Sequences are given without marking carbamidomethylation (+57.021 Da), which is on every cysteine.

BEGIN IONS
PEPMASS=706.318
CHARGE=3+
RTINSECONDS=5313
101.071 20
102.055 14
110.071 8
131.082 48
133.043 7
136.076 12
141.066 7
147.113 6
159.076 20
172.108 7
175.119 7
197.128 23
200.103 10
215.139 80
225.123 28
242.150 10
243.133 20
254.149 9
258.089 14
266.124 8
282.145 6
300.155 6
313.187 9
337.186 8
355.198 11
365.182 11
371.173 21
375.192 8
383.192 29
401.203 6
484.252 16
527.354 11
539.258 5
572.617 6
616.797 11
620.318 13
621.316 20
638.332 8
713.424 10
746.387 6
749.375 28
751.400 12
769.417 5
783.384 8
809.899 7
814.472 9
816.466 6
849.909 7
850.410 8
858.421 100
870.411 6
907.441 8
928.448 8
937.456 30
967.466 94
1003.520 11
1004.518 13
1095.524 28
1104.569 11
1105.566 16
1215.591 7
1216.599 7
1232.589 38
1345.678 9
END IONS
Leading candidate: IDDGTYGYCEETGEPIGLK
P(correct): 90%
Modifications: only the fixed ones; Formula: C91H137N21O35S; Monoisotopic mass: 2115.9307 Da; Explained intensity: 11%; Precursor neutral mass: 2115.932 Da; Order not fixed by the main ion series: I1-Y8, C9-E11, G13-E14, P15-L18
Peak annotations:
- y11, 1232.589
- immonium E, 102.055
- immonium Y, 136.076
- y11 2+, 616.797
- y5, 527.354
- y7, 713.424
- y8, 814.472
- immonium C(cam), 133.043
- y1, 147.113
Likely also present: ELGTPCLIHQPSYSMLNR (3+, m/z 706.02): y1 175.119, b2 243.133, b3 300.155, b4 401.203, y5 620.318, y6 783.384, y8 967.466, y9 1095.524, y11 1345.678

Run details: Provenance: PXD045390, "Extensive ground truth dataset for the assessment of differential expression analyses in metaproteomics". Digest: trypsin. The peptide ions were fragmented by HCD; the mass spectrometer was Orbitrap Exploris 480.